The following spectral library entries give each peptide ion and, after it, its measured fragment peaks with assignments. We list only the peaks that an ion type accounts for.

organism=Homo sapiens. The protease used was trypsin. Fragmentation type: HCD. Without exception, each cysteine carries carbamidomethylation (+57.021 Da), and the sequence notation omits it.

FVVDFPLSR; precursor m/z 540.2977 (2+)
120.081 100 imm. F
158.093 3 y1-NH3
171.149 7 internal VV-CO
173.129 5 internal LS-CO
175.119 25 y1
183.114 3 internal LS-H2O
183.150 8 internal PL-CO
199.145 4 internal VV
201.123 4 internal LS
211.145 3 internal PL
219.149 60 a2
245.127 4 y2-NH3
247.144 23 b2
262.152 5 y2
455.259 5 y4-NH3
472.290 21 y4
602.327 31 y5-NH3
619.355 60 y5
734.381 24 y6
833.451 43 y7
Confidence in the match: 0.98

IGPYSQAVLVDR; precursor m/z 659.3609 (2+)
127.086 22 internal GP-CO
136.076 35 imm. Y
143.117 6 a2
153.103 4 b2-H2O
155.081 25 internal GP
158.092 6 y1-NH3
171.113 5 b2
175.119 52 y1
216.100 4 internal SQ
233.128 53 internal PY-CO
261.125 15 internal PY
268.166 4 b3
290.147 17 y2
318.144 9 internal GPY
348.157 10 internal PYS
389.213 8 y3
502.299 21 y4
565.306 6 y10-H2O 2+
565.799 4 y10-NH3 2+
574.315 14 y10 2+
601.368 26 y5
602.819 5 y11 2+
672.405 46 y6
800.462 38 y7
887.497 100 y8
1050.558 42 y9
1147.610 9 y10
Confidence in the match: 0.99

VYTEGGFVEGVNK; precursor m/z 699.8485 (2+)
120.081 12 imm. F
129.103 20 y1-H2O
136.076 100 imm. Y
147.114 8 y1
157.097 12 internal GV
203.104 14 internal TE-CO
231.098 9 internal TE
235.143 66 a2
244.128 7 y2-NH3
261.157 18 y2
263.140 21 b2
346.178 8 b3-H2O
417.247 26 y4
529.258 6 y5-NH3
546.287 20 y5
645.357 12 y6
906.472 36 y9
1035.513 13 y10
1136.560 31 y11
Confidence in the match: 0.99